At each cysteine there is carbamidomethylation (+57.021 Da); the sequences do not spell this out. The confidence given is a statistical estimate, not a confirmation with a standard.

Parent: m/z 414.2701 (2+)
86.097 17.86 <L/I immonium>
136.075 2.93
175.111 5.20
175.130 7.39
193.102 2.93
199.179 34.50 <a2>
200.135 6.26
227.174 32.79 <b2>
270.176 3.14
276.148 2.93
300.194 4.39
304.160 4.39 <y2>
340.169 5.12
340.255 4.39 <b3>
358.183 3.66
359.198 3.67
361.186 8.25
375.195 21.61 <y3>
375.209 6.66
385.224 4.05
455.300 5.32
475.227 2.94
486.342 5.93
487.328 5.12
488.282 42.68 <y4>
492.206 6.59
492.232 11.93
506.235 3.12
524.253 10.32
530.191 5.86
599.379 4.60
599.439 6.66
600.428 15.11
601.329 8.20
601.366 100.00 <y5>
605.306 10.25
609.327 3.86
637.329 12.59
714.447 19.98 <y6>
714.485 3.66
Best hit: LLLLAER (confidence 0.99)
Modifications: none | Elemental formula: C38H70N10O10 | Matched intensity: 60% | Cleavages seen: 5 of 6 | Observed mass: 826.526 Da

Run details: Sampled organism(s): Homo sapiens. The proteins had been digested by trypsin. The spectra were recorded on TripleTOF 5600.